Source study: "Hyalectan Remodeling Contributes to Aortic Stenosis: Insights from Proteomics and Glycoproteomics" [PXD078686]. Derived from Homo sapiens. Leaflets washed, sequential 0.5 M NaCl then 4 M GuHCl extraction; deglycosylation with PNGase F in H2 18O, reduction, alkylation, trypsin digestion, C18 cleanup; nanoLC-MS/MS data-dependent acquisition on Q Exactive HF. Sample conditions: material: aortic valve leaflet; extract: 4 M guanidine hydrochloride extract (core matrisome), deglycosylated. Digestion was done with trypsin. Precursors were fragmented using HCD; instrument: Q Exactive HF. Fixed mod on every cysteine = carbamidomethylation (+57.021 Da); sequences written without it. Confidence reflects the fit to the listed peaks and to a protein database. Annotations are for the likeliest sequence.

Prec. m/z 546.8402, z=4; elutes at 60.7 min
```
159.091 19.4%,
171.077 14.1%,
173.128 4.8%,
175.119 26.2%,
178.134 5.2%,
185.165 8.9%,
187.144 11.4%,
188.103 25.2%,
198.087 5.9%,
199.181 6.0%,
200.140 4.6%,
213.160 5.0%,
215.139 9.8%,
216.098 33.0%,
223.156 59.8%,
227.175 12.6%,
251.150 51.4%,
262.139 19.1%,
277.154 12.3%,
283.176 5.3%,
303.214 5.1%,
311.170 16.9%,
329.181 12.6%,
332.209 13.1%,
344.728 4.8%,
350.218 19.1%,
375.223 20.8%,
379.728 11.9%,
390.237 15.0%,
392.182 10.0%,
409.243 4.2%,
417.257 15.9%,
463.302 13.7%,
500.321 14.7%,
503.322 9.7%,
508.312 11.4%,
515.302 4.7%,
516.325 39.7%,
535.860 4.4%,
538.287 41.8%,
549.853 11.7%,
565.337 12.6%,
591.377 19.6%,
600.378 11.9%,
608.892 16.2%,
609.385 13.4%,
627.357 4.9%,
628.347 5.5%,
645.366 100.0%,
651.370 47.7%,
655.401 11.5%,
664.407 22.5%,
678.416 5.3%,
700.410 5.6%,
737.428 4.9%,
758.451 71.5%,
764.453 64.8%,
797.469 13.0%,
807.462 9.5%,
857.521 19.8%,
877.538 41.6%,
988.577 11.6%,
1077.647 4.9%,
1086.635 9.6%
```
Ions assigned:
* 175.119 = y1 +R
* 303.214 = y2 +K
* 417.257 = y3 +N
* 516.325 = y4 +V
* 645.366 = y5 +E
* 758.451 = y6 +I
* 379.728 = y6(2+)
* 857.521 = y7 +V
* 1086.635 = y9 +TQ
* 700.410 = y12(2+) +TIV
* 797.469 = y14(2+) +PP
* 251.150 = b2 +HI
* 350.218 = b3 +V
* 463.302 = b4 +L
* 344.728 = b6(2+) +KP
* 500.321 = b9(2+) +PTI
* 549.853 = b10(2+) +V
* 600.378 = b11(2+) +T
* 664.407 = b12(2+) +Q
* 627.357 = y5-18
* 332.209 = b3-18
* 591.377 = b11-18(2+)
* 655.401 = b12-18(2+)
* 223.156 = a2
* 185.165 = IV-28 internal
* 187.144 = TI-28 internal
* 213.160 = IV internal
* 215.139 = TI internal
* 409.243 = PPTI internal
* 508.312 = PPTIV internal
ID: HIVLKPPTIVTQVIEVNKR (confidence 0.90)
Modified residues: none | Theoretical neutral mass: 2183.3154 Da | Mass error: +7.4 ppm | Backbone bonds with an ion: 16 of 18 | Protein's organism: Homo sapiens | Precursor neutral mass: 2183.332 Da | Residues whose order the peaks leave open: H1-I2, T8-I9
Likely interfering peptide: NTLIIYLDK, charge 2, m/z 546.82; its peaks: b2 216.098, y2 262.139, b3 329.181, y3 375.223, y4 538.287, y5 651.370, y6 764.453, y7 877.538